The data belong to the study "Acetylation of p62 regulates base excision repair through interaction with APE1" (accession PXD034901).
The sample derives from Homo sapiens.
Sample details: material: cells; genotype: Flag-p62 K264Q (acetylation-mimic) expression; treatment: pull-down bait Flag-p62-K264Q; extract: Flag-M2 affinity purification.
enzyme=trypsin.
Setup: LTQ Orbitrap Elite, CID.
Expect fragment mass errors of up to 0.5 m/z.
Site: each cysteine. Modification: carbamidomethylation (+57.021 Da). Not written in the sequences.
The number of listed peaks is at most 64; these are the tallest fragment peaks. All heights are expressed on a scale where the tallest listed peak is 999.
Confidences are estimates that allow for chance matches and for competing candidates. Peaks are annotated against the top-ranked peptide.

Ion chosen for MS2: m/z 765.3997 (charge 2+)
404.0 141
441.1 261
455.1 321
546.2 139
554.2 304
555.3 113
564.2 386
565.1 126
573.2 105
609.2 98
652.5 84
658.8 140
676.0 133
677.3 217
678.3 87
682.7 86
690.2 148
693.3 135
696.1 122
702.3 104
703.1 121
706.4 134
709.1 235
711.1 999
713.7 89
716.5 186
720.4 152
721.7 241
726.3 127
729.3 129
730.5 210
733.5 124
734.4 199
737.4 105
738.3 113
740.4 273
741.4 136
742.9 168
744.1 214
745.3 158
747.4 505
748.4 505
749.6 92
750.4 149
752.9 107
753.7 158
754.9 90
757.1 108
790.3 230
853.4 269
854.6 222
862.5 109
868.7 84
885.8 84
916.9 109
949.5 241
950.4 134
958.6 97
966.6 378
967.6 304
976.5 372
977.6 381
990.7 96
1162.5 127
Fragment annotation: y5 = 564.2, y6 +L = 677.3, y7 +L = 790.3, y8 +W = 976.5, b4 = 441.1, b5 +I = 554.2, b6 +W = 740.4, b7 +L = 853.4, b8 +L = 966.6, y5-H2O = 546.2, b5+i = 555.3, y5+i = 565.1, y6+i = 678.3, b6+i = 741.4
Best candidate: [Formyl]-VNQAIWLLCTGAR 85%; something else 15%
Molecular formula: C67H108N20O19S | Monoisotopic mass: 1528.7820 Da | Bond coverage: 5 of 12 | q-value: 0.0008 | Organism: Homo sapiens | Order taken from the database: V1-A4, C9-R13